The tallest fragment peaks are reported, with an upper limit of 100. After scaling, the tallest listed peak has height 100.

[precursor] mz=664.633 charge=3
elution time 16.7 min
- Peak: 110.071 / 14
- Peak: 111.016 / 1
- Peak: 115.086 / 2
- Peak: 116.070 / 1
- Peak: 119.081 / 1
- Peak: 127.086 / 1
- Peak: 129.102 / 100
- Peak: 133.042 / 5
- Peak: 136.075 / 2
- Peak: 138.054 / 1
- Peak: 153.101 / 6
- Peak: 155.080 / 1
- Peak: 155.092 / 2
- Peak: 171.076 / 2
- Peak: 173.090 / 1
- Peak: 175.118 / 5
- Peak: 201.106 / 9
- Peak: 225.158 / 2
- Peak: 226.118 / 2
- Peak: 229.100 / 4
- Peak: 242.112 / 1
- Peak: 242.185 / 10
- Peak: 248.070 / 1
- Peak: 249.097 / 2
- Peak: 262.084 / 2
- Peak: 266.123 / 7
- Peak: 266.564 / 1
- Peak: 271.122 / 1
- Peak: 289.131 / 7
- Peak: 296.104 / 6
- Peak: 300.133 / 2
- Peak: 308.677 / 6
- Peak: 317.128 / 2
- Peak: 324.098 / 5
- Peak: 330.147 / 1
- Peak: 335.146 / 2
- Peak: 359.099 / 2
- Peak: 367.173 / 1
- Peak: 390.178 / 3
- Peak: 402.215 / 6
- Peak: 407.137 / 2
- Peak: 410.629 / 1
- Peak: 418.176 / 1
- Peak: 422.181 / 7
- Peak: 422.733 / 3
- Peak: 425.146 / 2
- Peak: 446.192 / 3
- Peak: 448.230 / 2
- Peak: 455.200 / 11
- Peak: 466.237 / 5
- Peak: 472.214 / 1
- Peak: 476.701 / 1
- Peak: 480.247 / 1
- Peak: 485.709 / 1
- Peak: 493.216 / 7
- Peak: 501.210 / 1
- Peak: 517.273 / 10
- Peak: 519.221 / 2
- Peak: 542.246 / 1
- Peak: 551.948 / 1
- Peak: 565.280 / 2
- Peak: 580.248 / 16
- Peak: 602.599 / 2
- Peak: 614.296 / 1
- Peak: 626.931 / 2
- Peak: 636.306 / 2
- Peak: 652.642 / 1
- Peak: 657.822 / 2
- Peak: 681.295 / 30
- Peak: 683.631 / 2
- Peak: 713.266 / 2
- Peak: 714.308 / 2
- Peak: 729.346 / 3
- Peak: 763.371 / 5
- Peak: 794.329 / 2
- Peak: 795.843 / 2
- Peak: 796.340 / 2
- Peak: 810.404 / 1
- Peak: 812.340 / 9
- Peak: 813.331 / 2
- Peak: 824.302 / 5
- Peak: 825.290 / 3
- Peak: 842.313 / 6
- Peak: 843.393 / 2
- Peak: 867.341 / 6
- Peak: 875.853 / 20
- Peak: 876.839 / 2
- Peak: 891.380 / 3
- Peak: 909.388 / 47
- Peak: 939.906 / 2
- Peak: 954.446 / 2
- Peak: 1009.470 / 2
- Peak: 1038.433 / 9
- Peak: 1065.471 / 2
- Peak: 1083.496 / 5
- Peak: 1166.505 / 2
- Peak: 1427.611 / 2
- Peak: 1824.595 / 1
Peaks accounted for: y1 +R = 175.118; y2 +C(+57.02) = 335.146; y3 +S = 422.181; y4 +A = 493.216; y5 +S = 580.248; y6 +T = 681.295; y7 +M = 812.340; y8 +P = 909.388; y8++ = 455.200; y9 +E = 1038.433; y12 +TC(+57.02)K = 1427.611; y12++ = 714.308; y13++ +Y = 795.843; y14++ +C(+57.02) = 875.853; y15++ +K = 939.906; b2 +LK = 242.185; b3 +C(+57.02) = 402.215; b4 +Y = 565.280; b7 +TC(+57.02)K = 954.446; b8 +E = 1083.496; b8++ = 542.246; y7-H2O = 794.329; y8-H2O = 891.380; y8-H2O++ = 446.192; y14-NH3++ = 867.341; b2-NH3 = 225.158; b8-H2O = 1065.471; internal-PM-CO = 201.106; internal-PM = 229.100; internal-SC(+57.02) = 248.070; internal-TC(+57.02) = 262.084; internal-KC(+57.02) = 289.131; internal-C(+57.02)Y-CO = 296.104; internal-C(+57.02)Y = 324.098; internal-PMT = 330.147; internal-TC(+57.02)K = 390.178; internal-C(+57.02)YT-H2O = 407.137; internal-C(+57.02)KE = 418.176; internal-C(+57.02)YT = 425.146; internal-TC(+57.02)KE = 519.221; imm C(cam) = 133.042; imm Y = 136.075; y13++ isotope = 796.340
Sequences that fit: {"LKC(+57.02)YTC(+57.02)KEPMTSASC(+57.02)R": "very high"}
Modifications: carbamidomethylation on C3, carbamidomethylation on C6 and carbamidomethylation on C15
Bonds covered: 13 of 15
From protein: Secreted Ly-6/uPAR-related protein 1 (SLURP1, P55000)
Location: 23-38
Organism: Homo sapiens
Precursor neutral mass: 1990.877 Da

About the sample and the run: The specimen is from Homo sapiens. Sample details: material: urine; clinical group: healthy; extract: protein fraction (ultrafiltration retentate, digested); fraction: fraction 7-9; method: LC-MS/MS, Q Exactive. The fragments were produced by HCD.